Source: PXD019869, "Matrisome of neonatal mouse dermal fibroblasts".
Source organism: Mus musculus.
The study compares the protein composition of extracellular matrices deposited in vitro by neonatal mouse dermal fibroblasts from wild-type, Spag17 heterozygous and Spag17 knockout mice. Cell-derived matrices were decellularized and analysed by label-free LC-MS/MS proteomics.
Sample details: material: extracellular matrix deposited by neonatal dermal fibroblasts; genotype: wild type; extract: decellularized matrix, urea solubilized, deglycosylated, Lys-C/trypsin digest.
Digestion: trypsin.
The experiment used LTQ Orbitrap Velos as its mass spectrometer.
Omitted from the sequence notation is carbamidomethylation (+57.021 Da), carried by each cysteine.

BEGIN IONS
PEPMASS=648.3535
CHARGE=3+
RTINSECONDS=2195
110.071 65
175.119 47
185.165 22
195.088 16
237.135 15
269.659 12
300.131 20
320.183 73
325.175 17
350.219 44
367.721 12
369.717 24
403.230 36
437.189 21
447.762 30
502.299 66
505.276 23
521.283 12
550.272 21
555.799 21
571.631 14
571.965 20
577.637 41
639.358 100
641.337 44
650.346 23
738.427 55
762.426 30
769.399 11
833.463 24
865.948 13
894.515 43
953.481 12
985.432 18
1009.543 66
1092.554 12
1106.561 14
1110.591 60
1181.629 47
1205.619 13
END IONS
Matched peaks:
110.07,imm H
175.12,y1
185.17,a2
195.09,int HG
237.14,int VH
300.13,int GNQ
320.18,y5++
325.18,b6++
350.22,b3
369.72,y6++
403.23,y3
437.19,int HGNQ
447.76,y8++
502.30,y4
505.28,y9++
521.28,b5
555.80,y10++
577.64,y16+++
639.36,y5
738.43,y6
762.43,b7
833.46,b8
865.95,y16++
894.52,y8
1009.54,y9
1106.56,b11
1110.59,y10
1181.63,y11
1205.62,b12
Likeliest peptide: VIHGNQIATN[Deamidated]GVVHVIDR
ID confidence: secure, 99%
Alternative assignments: nothing close
Modified residues: deamidation on N10
Chemical formula: C84H139N27O26
Calculated mass: 1942.0385 Da
Error: +0.1 ppm
Backbone bonds with an ion: 14 of 17
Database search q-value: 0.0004
Order not fixed by the main ion series: V1-I2, G4-N5, I16-D17